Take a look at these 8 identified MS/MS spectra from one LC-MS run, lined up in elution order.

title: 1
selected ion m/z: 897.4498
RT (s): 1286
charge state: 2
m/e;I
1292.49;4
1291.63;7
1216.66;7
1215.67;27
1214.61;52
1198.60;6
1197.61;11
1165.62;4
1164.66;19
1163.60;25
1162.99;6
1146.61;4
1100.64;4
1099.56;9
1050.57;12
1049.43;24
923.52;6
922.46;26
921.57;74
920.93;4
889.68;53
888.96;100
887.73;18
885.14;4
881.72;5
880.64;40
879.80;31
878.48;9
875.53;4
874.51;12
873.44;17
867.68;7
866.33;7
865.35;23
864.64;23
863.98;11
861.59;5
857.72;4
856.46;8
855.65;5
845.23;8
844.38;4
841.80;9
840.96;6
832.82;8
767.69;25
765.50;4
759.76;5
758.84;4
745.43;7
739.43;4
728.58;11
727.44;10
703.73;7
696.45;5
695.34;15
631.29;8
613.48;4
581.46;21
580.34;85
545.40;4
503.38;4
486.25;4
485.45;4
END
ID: IFGANKNKPEDYQGGR (0.99)
Formula: C78H120N24O25
Theoretical neutral mass: 1792.8856 Da
Error: -0.3 ppm
Bonds covered: 8 of 15
From protein: Protein disulfide-isomerase A6 (Pdia6, Q922R8)
Organism: Mus musculus
Precursor neutral mass: 1792.885 Da
Fragment ions:
b5-NH3	486.25
b5	503.38
y5	580.34
y5 13C	581.46
b6-H2O	613.48
b6	631.29
y6	695.34
y6 13C	696.45
b7-H2O	727.44
b7	745.43
y14++	767.69
y15++	840.96
b8-H2O	855.65
b8-NH3	856.46
b8	873.44
b8 13C	874.51
y8	921.57
y8 13C	922.46
y9	1049.43
y9 13C	1050.57
b10	1099.56
b10 13C	1100.64
y10-NH3	1146.61
y10	1163.60
y10 13C	1164.66
b11-NH3	1197.61
b11-NH3 13C	1198.60
b11	1214.61
b11 13C	1215.67
y11	1291.63
y11 13C	1292.49

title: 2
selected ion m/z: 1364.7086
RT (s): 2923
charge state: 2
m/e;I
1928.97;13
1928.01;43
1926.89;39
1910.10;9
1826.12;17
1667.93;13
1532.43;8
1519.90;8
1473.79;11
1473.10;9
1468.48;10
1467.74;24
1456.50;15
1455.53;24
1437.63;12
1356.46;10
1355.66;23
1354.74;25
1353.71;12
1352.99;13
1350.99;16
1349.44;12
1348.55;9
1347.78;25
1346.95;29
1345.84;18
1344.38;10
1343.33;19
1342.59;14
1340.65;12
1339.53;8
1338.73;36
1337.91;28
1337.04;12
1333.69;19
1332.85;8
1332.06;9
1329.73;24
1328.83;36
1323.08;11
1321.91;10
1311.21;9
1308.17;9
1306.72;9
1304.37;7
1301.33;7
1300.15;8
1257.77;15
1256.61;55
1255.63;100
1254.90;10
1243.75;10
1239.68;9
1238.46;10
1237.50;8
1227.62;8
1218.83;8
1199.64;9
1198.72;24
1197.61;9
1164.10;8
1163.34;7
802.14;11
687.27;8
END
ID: GGC[+57.0215]EAIVDTGTSLLVGPVEEVKELQK (0.90)
Formula: C117H198N30O42S
Theoretical neutral mass: 2727.4001 Da
Error: +0.9 ppm
Bonds covered: 9 of 25
Precursor neutral mass: 2727.403 Da
Fragment ions:
b7	687.27
b8	802.14
y22++	1163.34
y10	1198.72
y10 13C	1199.64
y23++ or b24++	1227.62
y11-H2O	1237.50
y11	1255.63
y11 13C	1256.61
y12	1354.74
y13	1467.74
b15	1473.79
y15	1667.93
y17	1826.12
y18-NH3	1910.10
y18	1926.89
y18 13C	1928.01

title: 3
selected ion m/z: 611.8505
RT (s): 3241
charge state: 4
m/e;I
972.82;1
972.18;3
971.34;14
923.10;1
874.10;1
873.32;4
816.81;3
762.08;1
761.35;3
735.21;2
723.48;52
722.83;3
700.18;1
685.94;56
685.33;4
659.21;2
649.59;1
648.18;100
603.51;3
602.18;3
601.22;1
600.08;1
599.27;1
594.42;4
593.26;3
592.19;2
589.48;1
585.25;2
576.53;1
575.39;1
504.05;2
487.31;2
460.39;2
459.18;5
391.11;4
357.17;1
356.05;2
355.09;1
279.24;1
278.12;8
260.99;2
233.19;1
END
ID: YNIIPVLSDILQESVKEKVTR (0.99)
Formula: C110H186N28O34
Theoretical neutral mass: 2443.3686 Da
Error: +1.7 ppm
Bonds covered: 7 of 20
From protein: V-type proton ATPase subunit H (Atp6v1h, Q8BVE3)
Organism: Mus musculus
Precursor neutral mass: 2443.373 Da
Fragment ions:
b2	278.12
b3	391.11
b4	504.05
y10-H2O++	593.26
y10++	602.18
y17+++ or b17+++	648.18
y19+++	723.48
y20+++	761.35
y14++	816.81
y15++	873.32
y17++ or b17++	971.34

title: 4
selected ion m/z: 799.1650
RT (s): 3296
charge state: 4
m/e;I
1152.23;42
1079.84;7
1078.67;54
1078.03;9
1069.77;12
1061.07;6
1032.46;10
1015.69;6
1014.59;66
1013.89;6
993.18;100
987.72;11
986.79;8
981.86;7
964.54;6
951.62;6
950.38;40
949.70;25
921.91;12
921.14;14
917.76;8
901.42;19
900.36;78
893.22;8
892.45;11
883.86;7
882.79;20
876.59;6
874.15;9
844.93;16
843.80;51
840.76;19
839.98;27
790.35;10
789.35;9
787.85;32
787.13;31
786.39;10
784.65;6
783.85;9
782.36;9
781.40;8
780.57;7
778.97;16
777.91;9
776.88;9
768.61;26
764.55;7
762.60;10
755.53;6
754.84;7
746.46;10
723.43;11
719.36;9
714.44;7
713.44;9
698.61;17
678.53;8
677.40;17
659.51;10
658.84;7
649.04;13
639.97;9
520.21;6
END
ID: AM[+15.9949]SQDGASQFQEVILQELELSVKKELEK (0.90)
Formula: C138H229N35O49S
Theoretical neutral mass: 3192.6224 Da
Error: +2.7 ppm
Bonds covered: 10 of 27
From protein: UTP--glucose-1-phosphate uridylyltransferase (Ugp2, Q91ZJ5)
Organism: Mus musculus
Precursor neutral mass: 3192.631 Da
Fragment ions:
b7	677.40
b7 13C	678.53
y18+++	719.36
b14++	754.84
y13++	787.13
y21+++	839.98
y14++	843.80
y23+++	882.79
b9	892.45
y15++	900.36
y24+++	921.14
y16++	949.70
b19++	1061.07
y18++	1078.03

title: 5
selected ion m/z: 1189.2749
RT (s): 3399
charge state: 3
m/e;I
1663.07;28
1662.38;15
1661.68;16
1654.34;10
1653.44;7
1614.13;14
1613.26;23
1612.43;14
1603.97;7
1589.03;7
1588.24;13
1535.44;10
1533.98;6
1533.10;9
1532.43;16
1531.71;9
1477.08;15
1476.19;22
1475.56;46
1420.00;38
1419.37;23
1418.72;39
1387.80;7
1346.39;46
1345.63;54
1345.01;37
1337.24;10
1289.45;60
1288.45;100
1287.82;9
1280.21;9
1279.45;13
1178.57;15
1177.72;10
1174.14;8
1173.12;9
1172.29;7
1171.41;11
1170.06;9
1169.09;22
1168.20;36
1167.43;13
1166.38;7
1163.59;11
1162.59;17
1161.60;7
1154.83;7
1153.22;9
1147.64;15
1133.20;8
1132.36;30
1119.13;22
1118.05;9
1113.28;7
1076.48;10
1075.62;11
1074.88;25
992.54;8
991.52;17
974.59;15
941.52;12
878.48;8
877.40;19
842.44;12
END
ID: LVQYLLM[+15.9949]NPTNDGGQWDM[+15.9949]LVNIVEKYGVVPK (0.90)
Formula: C161H253N39O48S2
Theoretical neutral mass: 3564.7997 Da
Error: +0.9 ppm
Bonds covered: 8 of 30
From protein: Bleomycin hydrolase (Blmh, Q8R016)
Organism: Mus musculus
Precursor neutral mass: 3564.803 Da
Fragment ions:
b7	877.40
b7 13C	878.48
b8-NH3	974.59
b8	991.52
b8 13C	992.54
y19++	1074.88
y20++	1132.36
y23++	1288.45
y24++	1345.63
b12 or y25++	1418.72
y26++ or b13	1475.56
y27++	1531.71
b28++	1612.43
y28++	1613.26
b29++	1661.68

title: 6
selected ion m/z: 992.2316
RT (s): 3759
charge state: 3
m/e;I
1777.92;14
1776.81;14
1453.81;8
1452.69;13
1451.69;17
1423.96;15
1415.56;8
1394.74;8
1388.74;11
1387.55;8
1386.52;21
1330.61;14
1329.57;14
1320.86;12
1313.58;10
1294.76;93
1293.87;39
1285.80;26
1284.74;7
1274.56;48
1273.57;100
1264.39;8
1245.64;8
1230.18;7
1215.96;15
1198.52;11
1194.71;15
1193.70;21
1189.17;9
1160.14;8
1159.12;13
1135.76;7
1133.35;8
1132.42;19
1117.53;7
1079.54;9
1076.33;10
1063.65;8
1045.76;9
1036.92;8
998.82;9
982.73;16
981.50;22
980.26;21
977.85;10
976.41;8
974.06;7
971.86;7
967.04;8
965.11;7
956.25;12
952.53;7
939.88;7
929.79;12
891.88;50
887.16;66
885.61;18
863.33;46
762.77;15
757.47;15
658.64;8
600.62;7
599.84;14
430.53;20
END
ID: STEAPLIIRPDSGNPLDTVLKVLDILGK (0.99)
Formula: C133H228N34O42
Theoretical neutral mass: 2973.6750 Da
Error: -0.7 ppm
Bonds covered: 18 of 27
From protein: Nicotinamide phosphoribosyltransferase (Nampt, Q99KQ4)
Organism: Mus musculus
Precursor neutral mass: 2973.673 Da
Fragment ions:
y4	430.53
y11++	599.84
y6	658.64
y7	757.47
y14++	762.77
y24+++	863.33
y8	885.61
b25+++	887.16
y17++	891.88
y26+++	929.79
b19-H2O++	980.26
b9	981.50
y9	998.82
b20++	1045.76
y21++	1132.42
b22++	1159.12
y22++	1189.17
b11	1193.70
b11 13C	1194.71
y11	1198.52
b23++	1215.96
y23++	1245.64
b24-H2O++	1264.39
b24++	1273.57
y24-H2O++	1284.74
y24++	1293.87
y12	1313.58
y25++ or b25++	1329.57
b26++	1386.52
b14	1451.69
b14 13C	1452.69
b17	1776.81
b17 13C	1777.92

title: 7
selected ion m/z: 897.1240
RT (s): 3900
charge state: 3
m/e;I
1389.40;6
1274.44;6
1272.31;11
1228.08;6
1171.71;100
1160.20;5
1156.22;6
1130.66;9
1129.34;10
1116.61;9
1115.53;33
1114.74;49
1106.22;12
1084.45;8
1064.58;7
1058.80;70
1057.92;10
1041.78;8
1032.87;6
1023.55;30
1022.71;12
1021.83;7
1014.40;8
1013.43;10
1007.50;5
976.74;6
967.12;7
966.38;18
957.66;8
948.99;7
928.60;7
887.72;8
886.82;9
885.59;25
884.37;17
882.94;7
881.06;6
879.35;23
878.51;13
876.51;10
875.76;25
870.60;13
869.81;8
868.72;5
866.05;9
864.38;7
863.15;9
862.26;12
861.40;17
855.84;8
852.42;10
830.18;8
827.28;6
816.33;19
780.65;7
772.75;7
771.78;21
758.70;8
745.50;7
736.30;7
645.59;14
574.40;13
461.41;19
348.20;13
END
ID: M[+15.9949]AYYLQNLFLDTAANDAIALLNSK (0.90)
Formula: C121H189N29O38S
Theoretical neutral mass: 2688.3469 Da
Error: +1.2 ppm
Bonds covered: 8 of 23
Precursor neutral mass: 2688.350 Da
Fragment ions:
y3	348.20
y4	461.41
y5	574.40
y6	645.59
b12++	745.50
y7	758.70
b14++	816.33
y16-H2O++	830.18
b17-H2O++	957.66
b17++	966.38
b8	1013.43
b8 13C	1014.40
y10 or b19++	1058.80
b20-H2O++	1106.22
b20++	1114.74
b21++	1171.71

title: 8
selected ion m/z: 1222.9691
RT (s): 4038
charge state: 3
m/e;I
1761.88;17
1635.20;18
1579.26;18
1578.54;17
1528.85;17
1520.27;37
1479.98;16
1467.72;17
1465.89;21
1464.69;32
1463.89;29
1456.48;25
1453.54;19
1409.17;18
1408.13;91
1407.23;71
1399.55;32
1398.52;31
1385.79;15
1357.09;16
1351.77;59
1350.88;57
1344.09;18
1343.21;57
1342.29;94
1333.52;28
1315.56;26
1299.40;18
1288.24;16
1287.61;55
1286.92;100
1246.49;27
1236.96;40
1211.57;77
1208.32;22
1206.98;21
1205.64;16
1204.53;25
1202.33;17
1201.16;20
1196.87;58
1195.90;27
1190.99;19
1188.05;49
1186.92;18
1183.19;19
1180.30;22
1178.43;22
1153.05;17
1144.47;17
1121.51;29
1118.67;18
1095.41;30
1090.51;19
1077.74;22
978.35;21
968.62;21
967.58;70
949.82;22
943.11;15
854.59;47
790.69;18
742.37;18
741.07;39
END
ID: VADILTQLLQTDDSAEFNLVNNALLSIFKM[+15.9949]DAK (0.90)
Formula: C162H264N40O54S
Theoretical neutral mass: 3665.8862 Da
Error: -0.2 ppm
Bonds covered: 13 of 32
From protein: Apoptosis inhibitor 5 (Api5, O35841)
Organism: Mus musculus
Precursor neutral mass: 3665.885 Da
Fragment ions:
y13++	741.07
y14++	790.69
b8	854.59
b9	967.58
b9 13C	968.62
y19++	1077.74
y29+++	1090.51
y20++	1121.51
b11	1196.87
b22++	1208.32
y23++	1286.92
y24++	1350.88
b25++	1357.09
y25++	1407.23
y26++	1463.89
y28++	1578.54
y29++	1635.20

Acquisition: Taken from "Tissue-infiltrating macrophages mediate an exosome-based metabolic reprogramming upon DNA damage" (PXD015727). Organism(s): Mus musculus. The study asks how persistent DNA damage in macrophages lacking the ERCC1-XPF repair endonuclease drives extracellular vesicle secretion and systemic metabolic changes. For proteomics, conditioned serum-free media from Ercc1-deficient (Er1F/-) and control (Er1F/+) bone marrow-derived macrophages were separated by SDS-PAGE. Each lane was cut into gel slices and analysed by label-free LC-MS/MS. Sample details: run type: fraction series; material: bone marrow-derived macrophage conditioned medium; medium: serum-free medium; time: 24 hours culture; extract: SDS-PAGE gel slices, in-gel trypsin digest. Protease for the digest: trypsin. The instrument in this experiment was LTQ Orbitrap. Expect fragment mass errors of up to 0.5 m/z.